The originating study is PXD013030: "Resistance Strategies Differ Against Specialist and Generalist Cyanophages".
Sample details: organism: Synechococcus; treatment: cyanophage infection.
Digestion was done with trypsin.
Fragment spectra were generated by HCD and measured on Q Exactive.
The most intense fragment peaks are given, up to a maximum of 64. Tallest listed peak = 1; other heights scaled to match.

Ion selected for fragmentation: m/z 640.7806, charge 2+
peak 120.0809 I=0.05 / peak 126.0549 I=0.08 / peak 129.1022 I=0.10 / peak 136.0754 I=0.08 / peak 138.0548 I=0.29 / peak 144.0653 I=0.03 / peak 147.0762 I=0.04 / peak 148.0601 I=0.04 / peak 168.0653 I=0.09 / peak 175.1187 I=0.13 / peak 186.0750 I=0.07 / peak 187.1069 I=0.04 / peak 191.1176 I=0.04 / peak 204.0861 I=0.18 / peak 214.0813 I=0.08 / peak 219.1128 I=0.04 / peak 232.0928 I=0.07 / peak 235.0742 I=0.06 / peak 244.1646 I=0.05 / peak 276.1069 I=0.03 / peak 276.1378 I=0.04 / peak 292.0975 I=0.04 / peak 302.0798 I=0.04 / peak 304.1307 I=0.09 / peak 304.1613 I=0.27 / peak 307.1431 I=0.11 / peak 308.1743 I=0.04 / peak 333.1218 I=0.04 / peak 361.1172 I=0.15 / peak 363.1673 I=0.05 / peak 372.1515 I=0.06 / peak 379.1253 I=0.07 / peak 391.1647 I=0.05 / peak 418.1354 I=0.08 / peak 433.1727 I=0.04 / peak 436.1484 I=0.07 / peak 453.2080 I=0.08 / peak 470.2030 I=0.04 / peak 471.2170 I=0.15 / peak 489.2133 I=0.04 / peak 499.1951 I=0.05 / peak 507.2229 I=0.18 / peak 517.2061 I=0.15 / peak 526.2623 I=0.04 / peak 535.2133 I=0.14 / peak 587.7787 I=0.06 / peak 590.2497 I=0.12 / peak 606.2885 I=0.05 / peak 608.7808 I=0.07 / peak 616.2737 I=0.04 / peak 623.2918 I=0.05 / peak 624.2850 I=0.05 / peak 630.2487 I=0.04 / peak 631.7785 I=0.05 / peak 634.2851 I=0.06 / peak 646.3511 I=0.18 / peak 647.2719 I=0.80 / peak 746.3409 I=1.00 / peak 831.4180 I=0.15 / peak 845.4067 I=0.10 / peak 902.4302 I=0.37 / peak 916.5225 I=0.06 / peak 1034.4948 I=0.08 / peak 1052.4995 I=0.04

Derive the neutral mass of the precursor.
Subtract 1.00728 from the m/z and multiply the result by 2: 1279.547 Da.

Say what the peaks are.
175.1187 -> y1, 304.1613 -> y2, 590.2497 -> y5, 647.2719 -> y6, 746.3409 -> y7, 845.4067 -> y8, 902.4302 -> y9, 232.0928 -> b3, 379.1253 -> b4, 436.1484 -> b5, 535.2133 -> b6, 634.2851 -> b7, 630.2487 -> y6-17, 214.0813 -> b3-18, 361.1172 -> b4-18, 372.1515 -> b5-64, 418.1354 -> b5-18, 471.2170 -> b6-64, 517.2061 -> b6-18, 616.2737 -> b7-18, 507.2229 -> a6, 606.2885 -> a7, 608.7808 -> prec-64^2, 631.7785 -> prec-18^2, 235.0742 -> SM(ox) internal, 292.0975 -> GSM(ox) internal, 304.1307 -> M(ox)GV internal, 391.1647 -> SM(ox)GV internal

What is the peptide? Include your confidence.
SGSM(ox)GVVGGNDER [very strong]

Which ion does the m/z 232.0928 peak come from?
The peak at m/z 232.0928 is assigned to b3, which represents the first 3 residues (SGS), charge 1+.